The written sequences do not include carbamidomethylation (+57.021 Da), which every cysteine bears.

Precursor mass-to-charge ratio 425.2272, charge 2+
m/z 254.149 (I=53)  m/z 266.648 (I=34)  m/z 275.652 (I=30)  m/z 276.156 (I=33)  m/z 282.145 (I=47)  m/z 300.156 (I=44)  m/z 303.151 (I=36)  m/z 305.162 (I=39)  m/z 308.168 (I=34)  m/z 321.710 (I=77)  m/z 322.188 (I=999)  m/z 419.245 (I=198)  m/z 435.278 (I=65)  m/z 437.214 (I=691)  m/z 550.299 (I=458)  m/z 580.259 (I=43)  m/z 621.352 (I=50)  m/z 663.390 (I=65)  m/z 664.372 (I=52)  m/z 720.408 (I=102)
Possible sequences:
- EGLLDFR: 99%
Calculated mass: 848.4392 Da
Error: +0.7 ppm
Share of listed intensity explained: 80%
Backbone bonds with an ion: 5 of 6
Protein: succinate dehydrogenase (sdhA, Q1D6J1)
Location: 110-116
Organism: Myxococcus xanthus
Precursor neutral mass: 848.440 Da
Cleavage: one end was not made by the enzyme
Order taken from the database: F6-R7
Peak labels: y4-H2O++ (266.648); y4++ (275.652); b3-H2O (282.145); b3 (300.156); y2-NH3 (305.162); y2 (322.188); y3 (437.214); y4 (550.299); y5 (663.390); y6 (720.408)

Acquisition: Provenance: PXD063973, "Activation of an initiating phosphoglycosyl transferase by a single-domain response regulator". Organism of origin: Myxococcus xanthus DK 1622. Recorded for this sample: strain: DK1622 background; material: cells. Digestion enzyme: trypsin. Note that the data were acquired on Orbitrap Exploris 480 with HCD fragmentation.